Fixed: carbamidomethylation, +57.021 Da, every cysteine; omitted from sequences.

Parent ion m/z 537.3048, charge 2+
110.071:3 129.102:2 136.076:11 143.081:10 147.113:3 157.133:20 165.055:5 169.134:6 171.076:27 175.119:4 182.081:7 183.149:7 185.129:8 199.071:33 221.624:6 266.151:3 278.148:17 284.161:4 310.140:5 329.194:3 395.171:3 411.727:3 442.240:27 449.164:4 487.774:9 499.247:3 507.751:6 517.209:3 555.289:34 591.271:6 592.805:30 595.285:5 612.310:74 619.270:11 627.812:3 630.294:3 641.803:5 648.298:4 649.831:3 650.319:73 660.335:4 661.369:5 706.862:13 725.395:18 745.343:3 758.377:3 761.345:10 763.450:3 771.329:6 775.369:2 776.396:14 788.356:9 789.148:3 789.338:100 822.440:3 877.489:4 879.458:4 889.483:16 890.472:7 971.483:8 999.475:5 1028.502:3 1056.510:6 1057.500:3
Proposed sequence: AIIDCAGILK
Match probability: 0.90
Modified residues: only the fixed ones | Explained intensity: 9% | Bond coverage: 4 of 9 | Precursor neutral mass: 1072.595 Da | Residues the ladder does not order: A1-I2, C5-L9
Peak assignments:
129.102  y1-H2O
147.113  y1
157.133  a2
185.129  b2
661.369  y6
776.396  y7
889.483  y8

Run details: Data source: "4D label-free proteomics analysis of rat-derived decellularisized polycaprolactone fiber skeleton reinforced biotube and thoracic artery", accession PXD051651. The material is from Rattus norvegicus. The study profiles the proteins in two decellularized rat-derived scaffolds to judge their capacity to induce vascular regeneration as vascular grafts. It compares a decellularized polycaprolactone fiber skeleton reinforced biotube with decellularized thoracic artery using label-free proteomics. The peptides come from proteins digested with trypsin. Instrument: Orbitrap Fusion (fragmentation by HCD).